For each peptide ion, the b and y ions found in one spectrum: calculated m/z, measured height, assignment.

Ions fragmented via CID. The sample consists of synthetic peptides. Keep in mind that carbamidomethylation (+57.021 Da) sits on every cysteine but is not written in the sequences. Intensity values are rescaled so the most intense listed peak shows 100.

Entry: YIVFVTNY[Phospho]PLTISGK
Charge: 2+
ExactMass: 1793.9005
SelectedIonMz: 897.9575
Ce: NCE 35
MZ: [277.155, 291.166, 358.221, 376.223, 404.250, 505.298, 523.292, 587.281, 618.382, 622.360, 636.815, 710.350, 715.435, 723.408, 759.884, 816.426, 837.451, 958.465, 1072.507, 1080.480, 1173.555, 1272.624, 1290.617, 1391.665, 1419.692, 1504.749, 1518.760, 1591.781]
RelativeIntensity: [5, 7, 3, 9, 5, 4, 15, 6, 1, 16, 4, 26, 40, 5, 23, 1, 4, 18, 31, 17, 100, 31, 3, 4, 22, 10, 3, 2]
assignment: ["b2", "y3", "y7 2+", "b3", "y4", "y5", "b4", "y10 2+", "y6", "b5", "y11 2+", "y12 2+", "y7", "b6", "y13 2+", "y14 2+", "b7", "y8", "y9", "b8", "y10", "y11", "b10", "b11", "y12", "b12", "y13", "b13"]

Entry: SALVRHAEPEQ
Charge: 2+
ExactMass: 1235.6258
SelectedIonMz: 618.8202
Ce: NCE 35
MZ: [272.160, 276.119, 373.172, 432.738, 481.264, 483.244, 502.214, 527.330, 539.786, 545.786, 573.251, 575.304, 664.389, 710.310, 735.426, 864.469, 866.411, 961.521, 965.480, 1090.564]
RelativeIntensity: [2, 2, 42, 4, 4, 1, 4, 7, 8, 35, 3, 2, 5, 4, 18, 100, 12, 2, 3, 7]
assignment: ["b3", "y2", "y3", "b8 2+", "b9 2+", "y8 2+", "y4", "b5", "y9 2+", "b10 2+", "y5", "y10 2+", "b6", "y6", "b7", "b8", "y7", "b9", "y8", "b10"]

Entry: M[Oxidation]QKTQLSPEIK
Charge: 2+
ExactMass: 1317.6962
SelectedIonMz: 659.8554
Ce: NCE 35
MZ: [260.197, 276.101, 486.292, 522.308, 530.261, 573.324, 586.803, 633.302, 686.408, 746.387, 814.467, 833.419, 915.515, 1043.609, 1059.514, 1172.598]
RelativeIntensity: [38, 25, 75, 25, 25, 62, 12, 12, 25, 25, 25, 38, 100, 50, 50, 25]
assignment: ["y2", "b2", "y4", "y9 2+", "b9 2+", "y5", "b10 2+", "b5", "y6", "b6", "y7", "b7", "y8", "y9", "b9", "b10"]

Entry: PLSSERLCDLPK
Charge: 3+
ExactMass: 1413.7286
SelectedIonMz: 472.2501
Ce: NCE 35
MZ: [211.144, 244.166, 357.250, 451.250, 529.750, 559.287, 586.292, 602.803, 659.345]
RelativeIntensity: [5, 3, 12, 2, 20, 3, 2, 100, 29]
assignment: ["b2", "y2", "y3", "y7 2+", "b9 2+", "y9 2+", "b10 2+", "y10 2+", "y11 2+"]